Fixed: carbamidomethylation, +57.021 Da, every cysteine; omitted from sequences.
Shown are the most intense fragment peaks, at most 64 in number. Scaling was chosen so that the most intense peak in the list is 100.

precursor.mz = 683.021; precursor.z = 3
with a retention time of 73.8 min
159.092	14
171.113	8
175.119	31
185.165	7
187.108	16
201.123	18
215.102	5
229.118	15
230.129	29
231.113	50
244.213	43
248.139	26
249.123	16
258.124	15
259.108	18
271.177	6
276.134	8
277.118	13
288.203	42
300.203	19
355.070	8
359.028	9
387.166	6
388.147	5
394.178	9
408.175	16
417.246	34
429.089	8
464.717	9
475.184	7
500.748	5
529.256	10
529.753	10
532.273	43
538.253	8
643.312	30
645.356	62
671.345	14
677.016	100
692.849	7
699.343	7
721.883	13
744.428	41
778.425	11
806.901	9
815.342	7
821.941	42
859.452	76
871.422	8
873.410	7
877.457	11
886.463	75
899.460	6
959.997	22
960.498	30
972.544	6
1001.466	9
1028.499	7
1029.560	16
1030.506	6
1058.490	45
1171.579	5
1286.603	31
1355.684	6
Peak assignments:
  677.016 precursor-H2O+++
  859.452 y7+
  886.463 y15++
  645.356 y5+
  1058.490 b9-NH3+
  532.273 y4+
  821.941 y14++
  288.203 y2+
  744.428 y6+
  417.246 y3+
  175.119 y1+
  1286.603 b11-NH3+
  960.498 y16++ isotope
  643.312 b11-H2O++
  248.139 a2+
  959.997 y16++
  259.108 b2-NH3+
  201.123 internal-SL
  249.123 internal-FE-CO
  187.108 internal-DV-CO
  1029.560 y9+
  229.118 internal-ID
  258.124 b2-H2O+
  277.118 internal-FE
  721.883 y12++
  778.425 y13++
  877.457 y15-H2O++
  529.753 b9-NH3++
  529.256 b9-H2O++
  806.901 b14-H2O++
  1001.466 b8-NH3+
  871.422 b15-H2O++
  171.113 internal-GI
  276.134 b2+
  692.849 b12-H2O++
  873.410 b7-NH3+
  475.184 b4-NH3+
  387.166 b3-H2O+
  972.544 y8+
  271.177 y2-NH3+
  1171.579 b10-NH3+
  388.147 b3-NH3+
  215.102 internal-DV
  500.748 b8-H2O++
Possible identities: {"QFESLREQGIDVIDELR": "99%"}
PTMs: none
Chemical formula: C88H143N25O31
Monoisotopic mass: 2046.0382 Da
Share of listed intensity explained: 78%
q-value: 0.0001
Taxon: Entamoeba histolytica
Residues the ladder does not order: R6-Q8

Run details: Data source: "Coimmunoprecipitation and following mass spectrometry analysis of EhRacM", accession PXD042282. The sample derives from Entamoeba histolytica HM-1:IMSS. Conditions of this sample: strain: HM-1:IMSS; material: trophozoites; genotype: empty vector (pEhEx-HA mock); treatment: DSP crosslinking; medium: BIS medium; extract: anti-HA co-immunoprecipitation eluate. Digestion protease: trypsin. Source instrument: Orbitrap Fusion Lumos.